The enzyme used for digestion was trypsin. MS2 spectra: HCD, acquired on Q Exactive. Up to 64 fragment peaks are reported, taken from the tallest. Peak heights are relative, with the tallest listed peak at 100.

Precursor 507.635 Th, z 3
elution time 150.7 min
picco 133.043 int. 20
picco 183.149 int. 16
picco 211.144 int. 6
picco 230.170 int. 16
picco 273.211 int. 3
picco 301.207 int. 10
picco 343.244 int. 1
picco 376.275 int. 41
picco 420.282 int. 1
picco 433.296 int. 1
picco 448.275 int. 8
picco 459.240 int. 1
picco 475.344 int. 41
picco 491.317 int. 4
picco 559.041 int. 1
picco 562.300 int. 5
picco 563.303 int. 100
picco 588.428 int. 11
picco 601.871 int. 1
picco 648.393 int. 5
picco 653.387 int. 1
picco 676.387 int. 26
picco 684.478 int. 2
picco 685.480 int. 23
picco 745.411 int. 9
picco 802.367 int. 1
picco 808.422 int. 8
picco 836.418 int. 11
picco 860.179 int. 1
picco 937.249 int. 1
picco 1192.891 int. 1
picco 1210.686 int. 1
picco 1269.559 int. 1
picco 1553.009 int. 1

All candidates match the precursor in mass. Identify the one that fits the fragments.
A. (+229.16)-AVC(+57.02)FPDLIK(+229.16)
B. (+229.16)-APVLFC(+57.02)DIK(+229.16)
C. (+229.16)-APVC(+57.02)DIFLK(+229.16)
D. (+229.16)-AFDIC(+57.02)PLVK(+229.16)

D: (+229.16)-AFDIC(+57.02)PLVK(+229.16). Series b and y, matched ions: 2 for A, 2 for B, 2 for C and 10 for D.

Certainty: 0.99
Marked peaks: imm C(cam) 133.04 | int PL-CO 183.15 | int PL 211.14 | tag ion 230.17 | a1 273.21 | b1 301.21 | y4++ 343.24 | y1 376.28 | a2 420.28 | b2 448.28 | y2 475.34 | b3 563.30 | y3 588.43 | a4 648.39 | b4 676.39 | y4 685.48 | a5 808.42 | b5 836.42